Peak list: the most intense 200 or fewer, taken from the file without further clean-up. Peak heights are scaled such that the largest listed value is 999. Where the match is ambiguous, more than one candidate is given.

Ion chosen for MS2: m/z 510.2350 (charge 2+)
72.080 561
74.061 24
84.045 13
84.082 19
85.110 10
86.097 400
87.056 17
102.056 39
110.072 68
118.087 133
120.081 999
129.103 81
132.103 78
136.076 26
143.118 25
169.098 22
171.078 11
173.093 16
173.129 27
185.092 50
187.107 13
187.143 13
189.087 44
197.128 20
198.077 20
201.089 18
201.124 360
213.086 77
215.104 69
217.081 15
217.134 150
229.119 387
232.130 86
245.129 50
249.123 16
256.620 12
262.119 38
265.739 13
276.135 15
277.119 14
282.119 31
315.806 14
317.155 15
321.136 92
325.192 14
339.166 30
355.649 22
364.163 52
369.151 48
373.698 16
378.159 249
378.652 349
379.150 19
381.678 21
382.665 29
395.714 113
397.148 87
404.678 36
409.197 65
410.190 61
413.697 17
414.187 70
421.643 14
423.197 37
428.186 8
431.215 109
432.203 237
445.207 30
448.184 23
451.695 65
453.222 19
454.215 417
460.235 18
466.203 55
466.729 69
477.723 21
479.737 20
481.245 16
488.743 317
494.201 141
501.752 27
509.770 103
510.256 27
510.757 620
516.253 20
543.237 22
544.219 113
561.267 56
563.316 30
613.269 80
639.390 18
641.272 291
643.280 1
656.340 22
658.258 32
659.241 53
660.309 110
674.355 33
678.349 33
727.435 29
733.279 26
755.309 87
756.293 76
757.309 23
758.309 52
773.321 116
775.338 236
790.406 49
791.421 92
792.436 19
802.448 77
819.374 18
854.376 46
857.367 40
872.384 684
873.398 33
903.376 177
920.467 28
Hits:
* FPDSGHFNV (very high)
PTMs: none | Monoisotopic mass: 1018.4508 Da | Error: +4.5 ppm | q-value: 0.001 | Source protein: T-complex protein 1 subunit theta (CCT8, P50990) | Residues: 191-199 | Species: Homo sapiens | Measured neutral mass: 1018.455 Da | Residues the ladder does not order: S4-G5
Labelled peaks:
72.080  imm V
87.056  imm N
110.072  imm H
118.087  y1
120.081  imm F
215.104  y2-NH3
217.134  a2
232.130  y2
245.129  b2
282.119  int SGH
321.136  b6^2
397.148  int DSGH
428.186  y8-NH3^2
451.695  b8^2
494.201  int PDSGH
516.253  y4
641.272  b6
643.280  y6-NH3
660.309  y6
758.309  y7-NH3
775.338  y7
854.376  y8-H2O
872.384  y8

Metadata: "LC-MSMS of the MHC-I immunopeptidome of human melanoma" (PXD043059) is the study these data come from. Organism(s): Homo sapiens. Experimental condition: extract: MHC class I immunoprecipitated peptides. The workflow contained no protease digestion step. The data come from orbitrap.